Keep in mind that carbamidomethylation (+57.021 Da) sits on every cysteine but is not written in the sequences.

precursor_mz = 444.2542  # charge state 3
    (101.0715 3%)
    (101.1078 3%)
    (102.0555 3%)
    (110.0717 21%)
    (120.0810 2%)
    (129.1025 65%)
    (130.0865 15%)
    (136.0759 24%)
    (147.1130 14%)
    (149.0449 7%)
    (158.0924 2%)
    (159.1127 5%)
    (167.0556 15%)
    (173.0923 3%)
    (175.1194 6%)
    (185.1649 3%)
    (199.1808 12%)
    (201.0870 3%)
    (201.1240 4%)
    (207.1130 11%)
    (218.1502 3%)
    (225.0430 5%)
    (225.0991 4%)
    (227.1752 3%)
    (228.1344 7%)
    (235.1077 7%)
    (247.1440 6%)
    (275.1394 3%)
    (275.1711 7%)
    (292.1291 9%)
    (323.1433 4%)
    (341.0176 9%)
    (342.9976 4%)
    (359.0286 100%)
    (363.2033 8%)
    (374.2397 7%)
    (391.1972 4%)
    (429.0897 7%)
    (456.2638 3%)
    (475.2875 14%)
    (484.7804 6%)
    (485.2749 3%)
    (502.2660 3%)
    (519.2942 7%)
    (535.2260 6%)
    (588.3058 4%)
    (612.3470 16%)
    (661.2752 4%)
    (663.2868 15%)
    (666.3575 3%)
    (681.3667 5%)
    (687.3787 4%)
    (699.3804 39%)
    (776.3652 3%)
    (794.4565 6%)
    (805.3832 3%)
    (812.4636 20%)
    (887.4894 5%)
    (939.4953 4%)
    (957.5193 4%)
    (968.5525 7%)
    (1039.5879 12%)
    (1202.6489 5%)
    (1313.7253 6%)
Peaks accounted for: 129.10 y1-H2O+ | 699.38 y7+ | 136.08 Y immonium | 110.07 H immonium | 812.46 y8+ | 612.35 y6+ | 130.09 y1-NH3+ | 147.11 y1+ | 475.29 y5+ | 1039.59 y11+ | 207.11 internal YA-CO | 292.13 internal YAG | 363.20 b3+ | 968.55 y10+ | 235.11 internal YA | 275.17 y3+ | 374.24 y4+ | 519.29 b5+ | 228.13 internal AGV | 794.46 y8-H2O+ | 484.78 y10++ | 1202.65 y12+ | 681.37 y7-H2O+ | 957.52 b9+ | 201.12 y2-NH3+ | 391.20 internal YAGV | 225.10 internal SH | 101.11 a1+ | 502.27 b5-NH3+ | 218.15 y2+ | 275.14 b2-NH3+
Top hit: KYAGVISHTVGAK (99%)
Formula: C60H99N17O17
Explained intensity: 57%
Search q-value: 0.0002
Neutral mass: 1329.741 Da
Stretches of unproven order: G4-V5

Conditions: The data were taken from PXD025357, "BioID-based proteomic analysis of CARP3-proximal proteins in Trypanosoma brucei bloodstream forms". Sample origin: Trypanosoma brucei. Conditions of this sample: material: cells; time: bloodstream form. The digesting enzyme was trypsin. The instrument used was Q Exactive. Processing: isotope clusters collapsed and converted to charge 1; other peaks left as measured.